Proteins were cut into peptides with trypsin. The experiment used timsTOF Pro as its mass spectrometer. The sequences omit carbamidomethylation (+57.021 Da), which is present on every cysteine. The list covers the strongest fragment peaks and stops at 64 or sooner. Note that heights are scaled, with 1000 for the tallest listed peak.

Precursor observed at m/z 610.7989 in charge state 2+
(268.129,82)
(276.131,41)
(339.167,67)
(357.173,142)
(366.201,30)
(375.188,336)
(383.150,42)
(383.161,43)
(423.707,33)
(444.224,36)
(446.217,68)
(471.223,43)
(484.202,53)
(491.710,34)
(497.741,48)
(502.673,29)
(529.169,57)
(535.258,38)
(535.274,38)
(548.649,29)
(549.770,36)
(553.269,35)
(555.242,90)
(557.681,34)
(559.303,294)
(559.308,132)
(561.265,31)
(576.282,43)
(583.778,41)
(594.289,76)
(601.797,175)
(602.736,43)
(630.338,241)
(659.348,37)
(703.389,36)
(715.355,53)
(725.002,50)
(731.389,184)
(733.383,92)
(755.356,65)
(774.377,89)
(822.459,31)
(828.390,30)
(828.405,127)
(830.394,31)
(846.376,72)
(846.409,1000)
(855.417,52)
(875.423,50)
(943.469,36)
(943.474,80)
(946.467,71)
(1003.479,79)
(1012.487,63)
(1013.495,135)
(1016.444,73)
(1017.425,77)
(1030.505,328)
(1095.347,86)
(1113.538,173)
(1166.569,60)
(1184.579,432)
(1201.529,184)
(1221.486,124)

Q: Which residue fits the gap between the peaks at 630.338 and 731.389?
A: The difference is 101.051, which corresponds to threonine (T), residue mass 101.048.

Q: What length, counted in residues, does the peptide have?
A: Residue count: 12.

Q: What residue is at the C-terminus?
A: Residue: alanine (A).

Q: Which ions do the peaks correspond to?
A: {"y4": 375.188, "b4": 446.217, "b5 +I": 559.303, "b6 +A": 630.338, "b7 +T": 731.389, "b7²⁺": 366.201, "b8 +D": 846.409, "b8²⁺": 423.707, "b9 +P": 943.469, "b10 +S": 1030.505, "y4-H2O": 357.173, "b8-H2O": 828.405, "b10-H2O": 1012.487, "b11-H2O": 1113.538, "a7": 703.389, "p-H2O²⁺": 601.797}

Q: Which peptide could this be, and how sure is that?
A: RASMIATDPSTA (99%)
Probably co-isolated: AFGATDAVEQGR, charge 2, m/z 611.30; its peaks: y6 659.348, y7 774.377, y8 875.423, y10 1003.479